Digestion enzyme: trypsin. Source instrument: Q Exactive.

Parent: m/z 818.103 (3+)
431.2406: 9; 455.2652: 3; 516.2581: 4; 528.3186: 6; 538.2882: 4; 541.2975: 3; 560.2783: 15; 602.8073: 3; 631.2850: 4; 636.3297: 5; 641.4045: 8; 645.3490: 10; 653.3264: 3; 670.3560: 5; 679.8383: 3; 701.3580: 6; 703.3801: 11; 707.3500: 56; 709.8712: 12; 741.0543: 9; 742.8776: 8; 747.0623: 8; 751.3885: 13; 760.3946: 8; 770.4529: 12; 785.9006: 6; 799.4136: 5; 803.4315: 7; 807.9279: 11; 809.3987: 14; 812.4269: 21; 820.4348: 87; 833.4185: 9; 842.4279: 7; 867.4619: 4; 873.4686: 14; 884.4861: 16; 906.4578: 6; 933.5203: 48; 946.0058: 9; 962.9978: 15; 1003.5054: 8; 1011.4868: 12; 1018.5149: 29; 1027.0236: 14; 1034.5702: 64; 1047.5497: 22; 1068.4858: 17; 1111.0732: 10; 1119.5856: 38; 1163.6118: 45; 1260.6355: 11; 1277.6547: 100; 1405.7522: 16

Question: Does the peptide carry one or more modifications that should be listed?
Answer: Yes, namely carbamidomethylation on K3.

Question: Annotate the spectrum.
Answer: 431.2406: y3 +QQR, 560.2783: y4 +E, 707.3500: y5 +F, 820.4348: y6 +L, 933.5203: y7 +I, 1034.5702: y8 +T, 1163.6118: y9 +E, 1277.6547: y10 +N, 1405.7522: y11 +K, 703.3801: y11++, 906.4578: y14++ +ENY, 962.9978: y15++ +L, 1027.0236: y16++ +Q, 1119.5856: y17++ +K[+57.0215], 528.3186: b4, 641.4045: b5 +L, 770.4529: b6 +E, 884.4861: b7 +N, 1047.5497: b8 +Y, 645.3490: b10++ +KN, 709.8712: b11++ +E, 760.3946: b12++ +T, 1260.6355: y10-NH3, 833.4185: y13-NH3++, 1018.5149: y16-NH3++, 1111.0732: y17-NH3++, 867.4619: b7-NH3, 701.3580: b11-NH3++, 751.3885: b12-H2O++, 807.9279: b13-H2O++, 812.4269: p-NH3+++

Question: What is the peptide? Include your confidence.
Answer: TLK[+57.0215]QLENYKNETILFEQQR
Match probability: 90%
Also possible: none

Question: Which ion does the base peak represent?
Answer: The signal at m/z 1277.6547 is annotated y10: the last 10 residues (NETILFEQQR), charge 1+.

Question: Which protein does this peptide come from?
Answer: ATP synthase subunit b, chloroplastic (atpF, P56759), residues 117 to 135.

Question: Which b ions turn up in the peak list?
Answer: b4, b5, b6, b7, b8, b10, b11 and b12.